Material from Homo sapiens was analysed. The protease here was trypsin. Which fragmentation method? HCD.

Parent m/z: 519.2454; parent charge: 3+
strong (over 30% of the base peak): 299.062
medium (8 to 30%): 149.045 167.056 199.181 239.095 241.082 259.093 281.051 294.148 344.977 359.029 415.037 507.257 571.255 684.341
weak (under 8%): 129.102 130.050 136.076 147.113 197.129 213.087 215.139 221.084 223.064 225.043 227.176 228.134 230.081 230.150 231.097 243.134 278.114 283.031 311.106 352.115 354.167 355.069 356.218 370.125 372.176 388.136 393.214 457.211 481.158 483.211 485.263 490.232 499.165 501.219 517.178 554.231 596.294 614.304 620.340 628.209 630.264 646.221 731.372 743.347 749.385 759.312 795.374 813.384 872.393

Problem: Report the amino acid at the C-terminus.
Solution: Lysine, written K.

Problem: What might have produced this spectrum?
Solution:
#1 IIEEEEEINYM[+15.9949]K: confident, 99%

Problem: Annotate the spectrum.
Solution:
- 129.102: y1-H2O
- 136.076: immonium Y
- 147.113: y1
- 199.181: a2
- 227.176: b2
- 230.150: y2-CH4SO
- 294.148: y2
- 354.167: int(IEE-H2O)
- 356.218: b3
- 370.125: int(EEE-H2O)
- 372.176: int(IEE)
- 388.136: int(EEE)
- 393.214: y3-CH4SO
- 457.211: y3
- 485.263: b4
- 501.219: int(IEEE)
- 507.257: y4-CH4SO
- 517.178: int(EEEE)
- 554.231: y4-NH3
- 571.255: y4
- 596.294: b5-H2O
- 614.304: b5
- 620.340: y5-CH4SO
- 684.341: y5
- 743.347: b6
- 749.385: y6-CH4SO
- 795.374: y6-H2O
- 813.384: y6
- 872.393: b7

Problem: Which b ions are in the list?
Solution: b2, b3, b4, b5, b6 and b7.

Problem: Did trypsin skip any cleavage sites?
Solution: No missed cleavages.

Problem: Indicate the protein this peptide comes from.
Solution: Iodotyrosine deiodinase 1 (IYD, Q6PHW0), residues 152 to 163.

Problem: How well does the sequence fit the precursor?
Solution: The m/z should be 519.2447 in theory, so the error is +1.3 ppm.